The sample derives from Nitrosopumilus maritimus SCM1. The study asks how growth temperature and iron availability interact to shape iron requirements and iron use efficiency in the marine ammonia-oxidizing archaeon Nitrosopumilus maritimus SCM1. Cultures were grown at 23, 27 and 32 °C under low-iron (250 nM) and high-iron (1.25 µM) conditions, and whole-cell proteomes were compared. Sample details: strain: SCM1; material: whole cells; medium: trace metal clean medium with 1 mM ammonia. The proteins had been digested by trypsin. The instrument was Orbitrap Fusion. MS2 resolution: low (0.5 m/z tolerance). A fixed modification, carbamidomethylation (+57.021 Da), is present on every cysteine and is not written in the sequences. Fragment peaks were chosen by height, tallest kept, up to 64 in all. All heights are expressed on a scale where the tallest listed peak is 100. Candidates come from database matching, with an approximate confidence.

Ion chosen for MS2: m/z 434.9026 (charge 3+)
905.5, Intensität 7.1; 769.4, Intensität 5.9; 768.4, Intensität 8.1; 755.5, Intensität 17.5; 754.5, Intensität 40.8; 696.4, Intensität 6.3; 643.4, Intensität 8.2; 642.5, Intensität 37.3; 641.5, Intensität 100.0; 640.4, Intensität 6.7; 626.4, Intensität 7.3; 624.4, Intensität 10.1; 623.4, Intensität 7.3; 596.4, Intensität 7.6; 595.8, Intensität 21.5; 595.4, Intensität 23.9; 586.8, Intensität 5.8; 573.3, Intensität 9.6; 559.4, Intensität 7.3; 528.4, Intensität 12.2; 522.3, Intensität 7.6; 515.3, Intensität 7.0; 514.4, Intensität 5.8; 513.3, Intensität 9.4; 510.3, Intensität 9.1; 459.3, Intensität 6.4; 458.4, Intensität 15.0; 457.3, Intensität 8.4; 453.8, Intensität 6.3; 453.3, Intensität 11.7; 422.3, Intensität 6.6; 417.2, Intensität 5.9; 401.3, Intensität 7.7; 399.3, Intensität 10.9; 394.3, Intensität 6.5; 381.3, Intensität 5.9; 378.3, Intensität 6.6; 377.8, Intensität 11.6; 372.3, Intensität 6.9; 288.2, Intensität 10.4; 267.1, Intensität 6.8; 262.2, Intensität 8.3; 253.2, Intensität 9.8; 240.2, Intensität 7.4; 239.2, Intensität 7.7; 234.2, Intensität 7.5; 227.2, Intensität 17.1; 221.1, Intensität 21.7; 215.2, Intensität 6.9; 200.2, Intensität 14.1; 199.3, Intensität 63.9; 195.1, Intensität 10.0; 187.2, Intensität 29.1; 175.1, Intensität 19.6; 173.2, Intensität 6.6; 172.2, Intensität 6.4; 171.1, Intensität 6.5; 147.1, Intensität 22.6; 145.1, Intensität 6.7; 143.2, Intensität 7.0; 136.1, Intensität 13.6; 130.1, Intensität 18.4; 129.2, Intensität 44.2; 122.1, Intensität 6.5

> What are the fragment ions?
147.1 (y1); 262.2 (y2); 399.3 (y3); 640.4 (y5); 768.4 (y6); 905.5 (y7); 595.4 (y10^2); 171.1 (b2); 129.2 (y1-H2O); 267.1 (b3-H2O)

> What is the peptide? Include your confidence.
{"IGNIHQLQHDK": "99%"}

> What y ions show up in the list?
y1, y2, y3, y5, y6, y7 and y10.

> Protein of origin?
Probable translation initiation factor IF-2 (infB, A9A2Z7), residues 508 to 518.

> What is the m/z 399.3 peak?
m/z 399.3 is identified as y3, representing the last 3 residues (HDK), charge 1+.

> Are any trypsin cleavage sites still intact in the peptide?
No site was missed.